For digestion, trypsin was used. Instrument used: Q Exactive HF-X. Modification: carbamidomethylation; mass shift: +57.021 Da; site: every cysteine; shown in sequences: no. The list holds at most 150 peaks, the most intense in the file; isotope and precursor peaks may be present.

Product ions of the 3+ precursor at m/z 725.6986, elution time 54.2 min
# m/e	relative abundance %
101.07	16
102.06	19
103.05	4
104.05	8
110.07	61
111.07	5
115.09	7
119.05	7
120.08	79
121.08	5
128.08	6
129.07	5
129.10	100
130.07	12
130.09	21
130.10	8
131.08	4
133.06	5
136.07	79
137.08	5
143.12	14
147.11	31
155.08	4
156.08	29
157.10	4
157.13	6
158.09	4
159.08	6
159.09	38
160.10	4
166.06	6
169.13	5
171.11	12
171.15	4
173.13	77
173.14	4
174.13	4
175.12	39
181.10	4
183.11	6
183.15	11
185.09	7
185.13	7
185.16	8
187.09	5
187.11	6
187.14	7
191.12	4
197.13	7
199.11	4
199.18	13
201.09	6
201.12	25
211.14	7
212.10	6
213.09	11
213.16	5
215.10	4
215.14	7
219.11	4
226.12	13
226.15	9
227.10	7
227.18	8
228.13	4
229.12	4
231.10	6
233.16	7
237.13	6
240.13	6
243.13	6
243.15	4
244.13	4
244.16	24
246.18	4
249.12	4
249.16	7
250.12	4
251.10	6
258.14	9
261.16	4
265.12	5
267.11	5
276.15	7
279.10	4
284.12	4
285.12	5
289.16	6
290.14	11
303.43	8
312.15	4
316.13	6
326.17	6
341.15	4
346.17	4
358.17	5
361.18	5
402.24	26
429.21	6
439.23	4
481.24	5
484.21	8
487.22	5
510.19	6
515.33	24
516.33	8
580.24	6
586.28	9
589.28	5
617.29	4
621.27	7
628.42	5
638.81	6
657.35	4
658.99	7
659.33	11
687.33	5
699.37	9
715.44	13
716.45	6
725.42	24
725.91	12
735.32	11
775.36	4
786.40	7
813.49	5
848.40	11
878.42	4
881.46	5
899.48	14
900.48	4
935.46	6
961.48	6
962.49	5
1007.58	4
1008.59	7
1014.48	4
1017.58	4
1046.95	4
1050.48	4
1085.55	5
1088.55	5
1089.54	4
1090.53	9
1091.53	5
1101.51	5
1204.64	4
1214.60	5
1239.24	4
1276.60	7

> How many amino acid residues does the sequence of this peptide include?
19 amino acid residues.

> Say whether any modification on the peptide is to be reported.
No, none.

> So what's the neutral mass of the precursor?
Mass (neutral) 2174.074 Da, computed as (m/z − 1.00728) × 3.

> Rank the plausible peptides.
TVGGKEDVIWELLNHAQEH
ID confidence: 99%

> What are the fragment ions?
101.07 is imm Q, 102.06 is imm E, 110.07 is imm H, 111.07 is imm H iso1, 156.08 is y1+, 159.09 is imm W, 160.10 is imm W iso1, 173.13 is a2+, 174.13 is a2+ iso1, 183.11 is b2-H2O+, 201.12 is b2+, 240.13 is b3-H2O+, 243.15 is int GGK, 258.14 is b3+, 267.11 is y2-H2O+, 285.12 is y2+, 429.21 is int IWE, 481.24 is y8++, 484.21 is y4+, 621.27 is y5+, 638.81 is y10++, 658.99 is y17+++, 659.33 is y17+++ iso1, 687.33 is b7+, 735.32 is y6+, 786.40 is b8+, 848.40 is y7+, 899.48 is b9+, 900.48 is b9+ iso1, 961.48 is y8+, 962.49 is y8+ iso1, 1085.55 is b10+, 1090.53 is y9+, 1091.53 is y9+ iso1, 1214.60 is b11+, 1276.60 is y10+